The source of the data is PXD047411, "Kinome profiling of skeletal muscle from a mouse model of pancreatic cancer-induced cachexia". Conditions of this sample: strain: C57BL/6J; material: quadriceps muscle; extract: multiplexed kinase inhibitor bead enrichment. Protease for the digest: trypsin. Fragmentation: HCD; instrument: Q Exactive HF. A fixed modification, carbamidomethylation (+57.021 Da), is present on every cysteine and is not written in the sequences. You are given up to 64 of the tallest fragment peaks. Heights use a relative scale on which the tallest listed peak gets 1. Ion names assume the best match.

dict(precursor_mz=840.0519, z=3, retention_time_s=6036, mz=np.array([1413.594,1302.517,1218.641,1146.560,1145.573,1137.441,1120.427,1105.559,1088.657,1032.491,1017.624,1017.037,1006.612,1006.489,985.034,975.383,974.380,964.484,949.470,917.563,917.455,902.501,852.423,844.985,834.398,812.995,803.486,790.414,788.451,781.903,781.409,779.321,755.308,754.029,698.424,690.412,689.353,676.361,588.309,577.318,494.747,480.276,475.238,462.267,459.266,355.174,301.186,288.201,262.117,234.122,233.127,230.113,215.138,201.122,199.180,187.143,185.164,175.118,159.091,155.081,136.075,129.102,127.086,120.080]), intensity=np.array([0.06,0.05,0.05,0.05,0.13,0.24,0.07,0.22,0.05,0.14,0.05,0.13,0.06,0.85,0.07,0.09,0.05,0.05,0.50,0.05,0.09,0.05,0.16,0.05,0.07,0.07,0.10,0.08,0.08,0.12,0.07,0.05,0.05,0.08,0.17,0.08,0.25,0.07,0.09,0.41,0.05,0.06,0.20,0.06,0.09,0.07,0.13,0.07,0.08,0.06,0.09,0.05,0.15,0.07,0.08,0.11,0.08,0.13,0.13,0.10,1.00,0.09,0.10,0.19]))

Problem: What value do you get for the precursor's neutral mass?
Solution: Take the m/z, subtract 1.00728, multiply what remains by 3, and you get 2517.134 Da.

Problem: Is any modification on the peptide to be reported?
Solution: No, none.

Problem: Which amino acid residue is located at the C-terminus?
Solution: Arginine [R].

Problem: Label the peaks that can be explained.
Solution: 175.12 is y1 +R, 459.27 is y4 +QGV, 588.31 is y5 +E, 689.35 is y6 +T, 852.42 is y7 +Y, 949.47 is y8 +P, 475.24 is y8++, 1006.49 is y9 +G, 1105.56 is y10 +V, 1218.64 is y11 +L, 201.12 is b2 +VT, 974.38 is b9, 1137.44 is b10 +Y, 1413.59 is b12 +YL, 834.40 is y7-H2O, 494.75 is y9-H2O++, 1120.43 is b10-NH3, 127.09 is int GP-CO, 155.08 is int GP, 136.08 is Y immonium, 159.09 is W immonium

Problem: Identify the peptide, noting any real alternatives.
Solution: VTGDEWGDNYYLVGPYTEQGVR - 99%

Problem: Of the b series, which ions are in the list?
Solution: b2, b9, b10 and b12.

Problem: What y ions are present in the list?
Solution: y1, y4, y5, y6, y7, y8, y9, y10 and y11.

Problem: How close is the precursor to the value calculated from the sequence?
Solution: The calculated m/z is 840.0556, so the error is -4.3 ppm.

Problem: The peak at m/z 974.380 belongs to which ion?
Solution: That peak, m/z 974.380, is b9: the first 9 residues (VTGDEWGDN), charge 1+.